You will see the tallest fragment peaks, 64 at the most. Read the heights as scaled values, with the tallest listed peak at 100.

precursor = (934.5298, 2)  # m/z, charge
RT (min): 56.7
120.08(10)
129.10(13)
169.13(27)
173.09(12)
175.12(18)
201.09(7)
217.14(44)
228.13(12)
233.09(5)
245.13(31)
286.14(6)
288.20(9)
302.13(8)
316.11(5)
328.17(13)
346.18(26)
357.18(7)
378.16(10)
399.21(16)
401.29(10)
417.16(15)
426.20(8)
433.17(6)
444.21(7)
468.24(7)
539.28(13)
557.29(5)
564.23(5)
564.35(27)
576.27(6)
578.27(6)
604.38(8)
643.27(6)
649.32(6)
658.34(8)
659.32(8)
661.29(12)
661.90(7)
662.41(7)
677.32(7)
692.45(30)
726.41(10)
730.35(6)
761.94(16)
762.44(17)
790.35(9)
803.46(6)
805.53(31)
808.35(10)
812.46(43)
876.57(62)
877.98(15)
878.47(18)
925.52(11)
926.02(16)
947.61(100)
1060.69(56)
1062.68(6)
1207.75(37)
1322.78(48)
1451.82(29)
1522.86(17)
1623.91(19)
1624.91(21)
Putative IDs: {"LMTAEDFLAALKYLLR": "good"}
Modifications: none; Elemental formula: C87H142N20O23S; Calculated mass: 1867.0277 Da; Organism: Akkermansia muciniphila
Explained peaks: 120.08: imm. F, 173.09: internal TA, 175.12: y1, 201.09: internal AE, 217.14: a2, 233.09: internal MT, 245.13: b2, 288.20: y2, 316.11: internal AED, 328.17: b3-H2O, 346.18: b3, 399.21: b4-H2O, 401.29: y3, 564.35: y4, 604.38: y10^2, 661.29: b6, 661.90: y11^2, 692.45: y5, 726.41: y12^2, 761.94: y13^2, 762.44: y13^2 M+1, 790.35: b7-H2O, 803.46: y14-H2O^2, 805.53: y6, 808.35: b7, 812.46: y14^2, 876.57: y7, 877.98: y15^2, 925.52: prec-H2O^2, 926.02: prec-H2O^2 M+1, 947.61: y8, 1060.69: y9, 1207.75: y10, 1322.78: y11, 1451.82: y12, 1522.86: y13, 1623.91: y14, 1624.91: y14 M+1

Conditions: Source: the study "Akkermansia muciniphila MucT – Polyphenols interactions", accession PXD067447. Sample organism: Akkermansia muciniphila ATCC BAA-835. Sample details: strain: MucT (ATCC BAA-835); material: cells; medium: basal medium; treatment: vehicle control; time: 12 h. Cleaved with trypsin. Spectra were recorded on Orbitrap Exploris 480 using HCD fragmentation.